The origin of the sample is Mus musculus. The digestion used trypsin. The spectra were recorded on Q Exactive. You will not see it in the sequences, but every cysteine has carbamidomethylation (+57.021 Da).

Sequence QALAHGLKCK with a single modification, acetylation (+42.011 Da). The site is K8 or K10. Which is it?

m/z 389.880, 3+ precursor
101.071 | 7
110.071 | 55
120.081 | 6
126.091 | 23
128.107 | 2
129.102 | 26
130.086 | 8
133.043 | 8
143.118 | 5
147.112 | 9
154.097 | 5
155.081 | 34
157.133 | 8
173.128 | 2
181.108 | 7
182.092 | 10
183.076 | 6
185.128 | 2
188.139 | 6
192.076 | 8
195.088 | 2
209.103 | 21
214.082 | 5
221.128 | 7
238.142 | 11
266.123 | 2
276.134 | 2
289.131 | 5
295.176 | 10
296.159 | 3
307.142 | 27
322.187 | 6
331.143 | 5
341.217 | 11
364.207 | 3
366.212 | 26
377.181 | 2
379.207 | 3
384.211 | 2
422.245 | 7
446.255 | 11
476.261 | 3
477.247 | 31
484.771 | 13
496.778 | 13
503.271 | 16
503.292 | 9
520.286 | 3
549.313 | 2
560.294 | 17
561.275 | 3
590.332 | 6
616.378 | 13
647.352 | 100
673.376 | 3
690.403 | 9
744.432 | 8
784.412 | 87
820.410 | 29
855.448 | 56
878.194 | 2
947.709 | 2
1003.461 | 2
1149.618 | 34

K8 is the modified position, so the peptide reads QALAHGLK[+42.0106]CK. y(1) at 147.112 and y(2) at 307.142 will fit K8 but will not fit K10.

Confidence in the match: 99%
Peak assignments:
101.071 a(1)
110.071 immonium H
126.091 immonium K(ac)-17
129.102 y(1)-18
130.086 y(1)-17
133.043 immonium C(cam)
143.118 immonium K(ac)
147.112 y(1)
157.133 int. AL-28
181.108 int. AH-28
182.092 b(2)-18
183.076 b(2)-17
185.128 int. AL
195.088 int. HG
209.103 int. AH
266.123 int. AHG
289.131 y(2)-18
295.176 b(3)-18
296.159 b(3)-17
307.142 y(2)
322.187 int. LAH
331.143 int. K[+42.0106]C
341.217 int. GLK[+42.0106]
366.212 b(4)-18
379.207 int. LAHG
422.245 b(8)-18(2+)
476.261 y(8)-17(2+)
477.247 y(3)
484.771 y(8)(2+)
503.271 b(5)-18
520.286 y(9)(2+)
560.294 b(6)-18
561.275 b(6)-17
590.332 y(4)
647.352 y(5)
673.376 b(7)-18
784.412 y(6)
855.448 y(7)